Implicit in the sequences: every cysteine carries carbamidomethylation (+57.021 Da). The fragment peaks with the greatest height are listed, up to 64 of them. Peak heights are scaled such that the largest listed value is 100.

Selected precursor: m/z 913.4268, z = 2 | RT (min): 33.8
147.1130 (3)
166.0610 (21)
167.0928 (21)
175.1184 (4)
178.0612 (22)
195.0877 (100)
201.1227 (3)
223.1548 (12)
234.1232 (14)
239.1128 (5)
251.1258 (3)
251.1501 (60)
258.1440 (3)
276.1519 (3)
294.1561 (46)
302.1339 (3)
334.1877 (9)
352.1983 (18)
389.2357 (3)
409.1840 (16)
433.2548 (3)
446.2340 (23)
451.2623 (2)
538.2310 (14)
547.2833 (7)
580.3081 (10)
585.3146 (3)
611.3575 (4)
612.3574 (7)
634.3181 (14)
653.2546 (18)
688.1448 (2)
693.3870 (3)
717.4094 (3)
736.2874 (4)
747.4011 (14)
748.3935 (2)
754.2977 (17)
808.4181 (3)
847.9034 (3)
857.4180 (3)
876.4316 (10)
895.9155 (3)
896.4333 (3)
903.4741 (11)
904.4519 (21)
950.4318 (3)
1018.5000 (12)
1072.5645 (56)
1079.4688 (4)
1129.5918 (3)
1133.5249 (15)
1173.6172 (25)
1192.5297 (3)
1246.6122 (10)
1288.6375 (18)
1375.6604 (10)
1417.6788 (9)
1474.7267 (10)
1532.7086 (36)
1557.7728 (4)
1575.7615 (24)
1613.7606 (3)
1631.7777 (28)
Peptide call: GHVDEDTPVELSTPSSR (prob. 90%)
PTMs: none | Elemental formula: C75H120N22O31 | Monoisotopic mass: 1824.8490 Da | Backbone bonds with an ion: 12 of 16 | Protein's organism: Myxococcus xanthus
Identified fragments: 167.0928 -> a2, 175.1184 -> y1, 195.0877 -> b2, 201.1227 -> internal LS, 294.1561 -> b3, 409.1840 -> b4, 446.2340 -> y4, 538.2310 -> b5, 547.2833 -> y5, 634.3181 -> y6, 653.2546 -> b6, 736.2874 -> b7-H2O, 747.4011 -> y7, 754.2977 -> b7, 876.4316 -> y8, 950.4318 -> b9, 1072.5645 -> y10, 1079.4688 -> b10, 1173.6172 -> y11, 1288.6375 -> y12, 1417.6788 -> y13, 1532.7086 -> y14, 1613.7606 -> y15-H2O, 1631.7777 -> y15

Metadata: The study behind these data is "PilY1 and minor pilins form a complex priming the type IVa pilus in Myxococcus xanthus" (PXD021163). The sample analysed here came from Myxococcus xanthus DK 1622. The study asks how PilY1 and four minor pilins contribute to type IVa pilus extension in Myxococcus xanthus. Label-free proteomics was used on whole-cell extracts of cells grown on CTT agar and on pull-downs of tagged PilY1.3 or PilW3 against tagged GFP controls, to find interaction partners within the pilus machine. Sample details: strain: DK1622 derivative. Protease for the digest: trypsin. Measurements were performed with Q Exactive as the instrument.